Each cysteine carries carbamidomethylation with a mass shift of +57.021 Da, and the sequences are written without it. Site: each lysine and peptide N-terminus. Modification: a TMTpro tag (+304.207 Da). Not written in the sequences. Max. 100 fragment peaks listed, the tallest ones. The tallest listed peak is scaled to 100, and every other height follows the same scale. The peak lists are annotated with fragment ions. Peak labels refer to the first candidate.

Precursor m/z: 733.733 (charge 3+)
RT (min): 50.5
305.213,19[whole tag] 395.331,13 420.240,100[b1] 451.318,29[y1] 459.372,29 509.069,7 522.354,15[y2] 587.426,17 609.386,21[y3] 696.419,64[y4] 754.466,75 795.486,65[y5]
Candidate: DVRWPTETDVSSAK - 90%
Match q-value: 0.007 | Observed mass: 2198.177 Da | Order taken from the database: V2-D9

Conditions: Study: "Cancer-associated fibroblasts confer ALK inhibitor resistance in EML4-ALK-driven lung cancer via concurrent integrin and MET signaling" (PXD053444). The material is from Homo sapiens. Recorded for this sample: run type: fraction series; extract: whole proteome (no phospho-enrichment); tmt channels: vehicle (DMSO) or ALK inhibitor (AL1), monoculture or coculture with fibroblasts, 4 replicates each; fraction: 14. Proteolysis was carried out with trypsin. The data come from Q Exactive.